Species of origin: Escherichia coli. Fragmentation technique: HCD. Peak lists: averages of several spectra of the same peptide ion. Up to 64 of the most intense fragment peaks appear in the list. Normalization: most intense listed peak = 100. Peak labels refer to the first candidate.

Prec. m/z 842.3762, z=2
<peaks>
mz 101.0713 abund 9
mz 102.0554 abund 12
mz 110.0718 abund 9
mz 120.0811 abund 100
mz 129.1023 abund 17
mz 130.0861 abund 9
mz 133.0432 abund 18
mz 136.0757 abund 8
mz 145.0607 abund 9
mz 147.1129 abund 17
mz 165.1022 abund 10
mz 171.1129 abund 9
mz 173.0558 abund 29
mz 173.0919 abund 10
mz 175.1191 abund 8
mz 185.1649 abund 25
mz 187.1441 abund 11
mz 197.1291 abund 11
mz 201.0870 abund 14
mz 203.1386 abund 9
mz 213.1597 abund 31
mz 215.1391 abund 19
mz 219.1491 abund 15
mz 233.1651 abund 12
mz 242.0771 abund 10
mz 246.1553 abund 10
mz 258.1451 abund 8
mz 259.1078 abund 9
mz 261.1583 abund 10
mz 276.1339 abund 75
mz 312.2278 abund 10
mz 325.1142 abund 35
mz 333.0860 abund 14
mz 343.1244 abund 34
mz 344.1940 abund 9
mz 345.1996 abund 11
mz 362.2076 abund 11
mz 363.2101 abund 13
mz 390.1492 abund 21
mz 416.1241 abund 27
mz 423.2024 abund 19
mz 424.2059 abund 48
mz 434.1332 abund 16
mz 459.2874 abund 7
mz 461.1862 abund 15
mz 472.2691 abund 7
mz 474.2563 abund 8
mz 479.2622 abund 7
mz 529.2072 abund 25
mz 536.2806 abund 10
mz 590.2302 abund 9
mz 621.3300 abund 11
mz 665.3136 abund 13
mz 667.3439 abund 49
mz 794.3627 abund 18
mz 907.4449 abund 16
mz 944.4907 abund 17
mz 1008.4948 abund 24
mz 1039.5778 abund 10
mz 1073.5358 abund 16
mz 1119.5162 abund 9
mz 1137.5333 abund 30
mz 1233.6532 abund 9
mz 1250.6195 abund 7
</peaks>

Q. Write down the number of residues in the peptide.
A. Peptide length = 13 residues.

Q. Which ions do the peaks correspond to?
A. 147.1129 [y1]; 536.2806 [y4]; 665.3136 [y5]; 794.3627 [y6]; 907.4449 [y7]; 1008.4948 [y8]; 1137.5333 [y9]; 1250.6195 [y10]; 173.0558 [b1]; 333.0860 [b2]; 434.1332 [b3]; 129.1023 [y1-H2O]; 130.0861 [y1-NH3]; 258.1451 [y2-H2O]; 944.4907 [y8-CH4SO]; 1073.5358 [y9-CH4SO]; 1119.5162 [y9-H2O]; 416.1241 [b3-H2O]; 529.2072 [b4-H2O]; 145.0607 [a1]; 102.0554 [Imm-E]; 133.0432 [Imm-C(cam)]

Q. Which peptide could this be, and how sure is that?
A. (carb)-EC(cam)TLETLEEM(ox)LEK
Posterior probability: 0.99

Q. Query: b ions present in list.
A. b1, b2 and b3.

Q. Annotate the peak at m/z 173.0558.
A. The peak at m/z 173.0558 is the ion b1, which here means the first residue (E), charge 1+.